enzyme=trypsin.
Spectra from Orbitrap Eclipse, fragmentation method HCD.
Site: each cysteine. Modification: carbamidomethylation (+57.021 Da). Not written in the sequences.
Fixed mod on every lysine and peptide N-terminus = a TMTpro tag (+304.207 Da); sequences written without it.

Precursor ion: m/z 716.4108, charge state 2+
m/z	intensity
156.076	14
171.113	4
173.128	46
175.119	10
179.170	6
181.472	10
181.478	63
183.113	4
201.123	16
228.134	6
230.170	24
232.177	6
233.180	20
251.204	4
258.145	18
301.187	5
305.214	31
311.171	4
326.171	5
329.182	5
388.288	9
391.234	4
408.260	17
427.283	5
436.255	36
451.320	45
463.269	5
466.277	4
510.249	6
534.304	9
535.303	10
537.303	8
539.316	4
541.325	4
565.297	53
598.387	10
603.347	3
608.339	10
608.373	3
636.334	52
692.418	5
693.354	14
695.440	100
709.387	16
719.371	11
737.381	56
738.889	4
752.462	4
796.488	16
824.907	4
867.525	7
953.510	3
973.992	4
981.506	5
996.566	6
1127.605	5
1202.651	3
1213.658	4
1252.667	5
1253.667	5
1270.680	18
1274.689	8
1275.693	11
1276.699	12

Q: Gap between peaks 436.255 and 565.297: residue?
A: Gap 129.042: glutamate (E), residue mass 129.043.

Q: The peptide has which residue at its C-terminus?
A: Lysine [K].

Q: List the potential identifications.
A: MEATPFK (99%)

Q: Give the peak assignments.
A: tag ion at 305.21, a1 at 408.26, b1 at 436.26, y1 at 451.32, a2 at 537.30, b2 at 565.30, y2 at 598.39, a3 at 608.34, b3 at 636.33, y3 at 695.44, a4 at 709.39, b4-18 at 719.37, b4 at 737.38, y4 at 796.49, y5 at 867.53, a6 at 953.51, b6 at 981.51, y6 at 996.57

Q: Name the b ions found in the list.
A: b1, b2, b3, b4 and b6.

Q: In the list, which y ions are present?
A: y1, y2, y3, y4, y5 and y6.